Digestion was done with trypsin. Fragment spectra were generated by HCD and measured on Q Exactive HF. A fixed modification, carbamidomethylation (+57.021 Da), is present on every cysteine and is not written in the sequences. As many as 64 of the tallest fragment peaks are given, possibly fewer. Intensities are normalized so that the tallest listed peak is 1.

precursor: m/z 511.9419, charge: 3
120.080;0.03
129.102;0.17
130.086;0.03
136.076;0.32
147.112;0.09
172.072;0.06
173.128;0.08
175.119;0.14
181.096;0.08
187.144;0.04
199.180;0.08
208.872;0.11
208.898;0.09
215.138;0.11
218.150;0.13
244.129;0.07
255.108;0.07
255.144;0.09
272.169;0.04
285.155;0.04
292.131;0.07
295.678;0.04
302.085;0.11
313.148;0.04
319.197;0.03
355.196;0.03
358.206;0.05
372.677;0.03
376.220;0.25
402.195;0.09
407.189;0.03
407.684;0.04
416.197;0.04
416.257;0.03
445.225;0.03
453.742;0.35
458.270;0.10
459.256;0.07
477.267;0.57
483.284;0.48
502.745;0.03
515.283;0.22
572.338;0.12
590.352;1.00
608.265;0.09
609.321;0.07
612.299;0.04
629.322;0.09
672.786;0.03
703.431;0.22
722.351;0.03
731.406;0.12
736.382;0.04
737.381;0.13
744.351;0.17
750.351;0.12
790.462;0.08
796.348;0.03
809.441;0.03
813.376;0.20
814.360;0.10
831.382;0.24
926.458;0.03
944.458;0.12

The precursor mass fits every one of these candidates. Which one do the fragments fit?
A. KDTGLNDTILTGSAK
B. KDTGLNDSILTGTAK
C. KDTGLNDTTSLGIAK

(B)

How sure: 99%
Assignments: 129.102 = y1-H2O+ | 130.086 = y1-NH3+ | 147.112 = y1+ | 187.144 = int(LT-CO) | 215.138 = int(LT) | 218.150 = y2+ | 244.129 = b2+ | 285.155 = int(GLN) | 295.678 = y6++ | 319.197 = y3+ | 358.206 = y4-H2O+ | 372.677 = b7++ | 376.220 = y4+ | 402.195 = b4+ | 407.189 = b8-H2O++ | 407.684 = b8-NH3++ | 416.197 = b8++ | 459.256 = y5-H2O+ | 477.267 = y5+ | 515.283 = b5+ | 572.338 = y6-H2O+ | 590.352 = y6+ | 612.299 = b6-NH3+ | 629.322 = b6+ | 703.431 = y7+ | 744.351 = b7+ | 790.462 = y8+ | 813.376 = b8-H2O+ | 814.360 = b8-NH3+ | 831.382 = b8+ | 926.458 = b9-H2O+ | 944.458 = b9+